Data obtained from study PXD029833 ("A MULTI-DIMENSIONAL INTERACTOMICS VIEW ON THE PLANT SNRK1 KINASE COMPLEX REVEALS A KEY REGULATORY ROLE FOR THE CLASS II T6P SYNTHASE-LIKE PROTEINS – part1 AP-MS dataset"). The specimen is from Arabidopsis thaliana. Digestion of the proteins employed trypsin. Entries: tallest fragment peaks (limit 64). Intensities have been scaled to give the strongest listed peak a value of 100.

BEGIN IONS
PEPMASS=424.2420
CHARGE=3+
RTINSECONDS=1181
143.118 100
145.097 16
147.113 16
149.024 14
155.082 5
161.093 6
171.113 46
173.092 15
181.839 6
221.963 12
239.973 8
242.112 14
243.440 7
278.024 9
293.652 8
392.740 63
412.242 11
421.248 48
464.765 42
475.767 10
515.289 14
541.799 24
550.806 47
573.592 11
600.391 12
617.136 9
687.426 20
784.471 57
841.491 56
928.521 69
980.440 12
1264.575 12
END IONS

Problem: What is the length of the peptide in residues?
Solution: Length: 13 residues.

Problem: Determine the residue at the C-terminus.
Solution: K (lysine).

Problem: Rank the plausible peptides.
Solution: AVATSGPSSRPLK
Match probability: 0.99

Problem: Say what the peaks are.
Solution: a2 at 143.118, internal AT-CO at 145.097, y1 at 147.113, internal GP at 155.082, b2 at 171.113, internal AT at 173.092, internal SGP at 242.112, y7++ at 392.740, y8-H2O++ at 412.242, y8++ at 421.248, y9++ at 464.765, y10++ at 515.289, y11-H2O++ at 541.799, y11++ at 550.806, y5 at 600.391, y6 at 687.426, y7 at 784.471, y8 at 841.491, y9 at 928.521

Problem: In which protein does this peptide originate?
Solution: Low temperature viability protein (C24_LOCUS15236, A0A5S9XJE9), residues 493 to 505; it is shared, with other genes numbering 4.

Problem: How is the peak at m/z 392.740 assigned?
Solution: The m/z 392.740 peak is y7++, meaning the last 7 residues (PSSRPLK), charge 2+.